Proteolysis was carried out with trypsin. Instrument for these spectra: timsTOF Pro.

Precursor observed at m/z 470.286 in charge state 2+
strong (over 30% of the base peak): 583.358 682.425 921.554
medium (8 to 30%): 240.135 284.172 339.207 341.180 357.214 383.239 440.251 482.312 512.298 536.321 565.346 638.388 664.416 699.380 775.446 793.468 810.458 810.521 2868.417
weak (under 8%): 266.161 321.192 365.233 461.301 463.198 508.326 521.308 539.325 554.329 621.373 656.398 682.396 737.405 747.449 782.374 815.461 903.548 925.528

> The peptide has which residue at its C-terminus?
K, lysine.

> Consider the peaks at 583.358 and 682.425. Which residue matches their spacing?
That is a gap of 99.067, so it matches valine (V) (residue mass 99.068).

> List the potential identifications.
EKVTVVHK (99%)

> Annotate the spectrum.
- 682.425: y6
- 583.358: y5
- 664.416: y6-H2O
- 383.239: y3
- 482.312: y4
- 357.214: b3
- 284.172: y2
- 240.135: b2-H2O
- 339.207: b3-H2O
- 565.346: y5-H2O
- 440.251: b4-H2O
- 638.388: b6-H2O
- 810.521: y7
- 775.446: b7-H2O
- 266.161: y2-H2O
- 539.325: b5-H2O
- 365.233: y3-H2O
- 656.398: b6

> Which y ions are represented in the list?
y2, y3, y4, y5, y6 and y7.

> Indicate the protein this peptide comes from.
Isocitrate dehydrogenase [NAD] subunit, mitochondrial (EDS130_LOCUS1304, A0A813VUV7, Adineta ricciae), residues 207 to 214; the same sequence is also encoded elsewhere (other genes: 9).

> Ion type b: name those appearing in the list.
b3 and b6.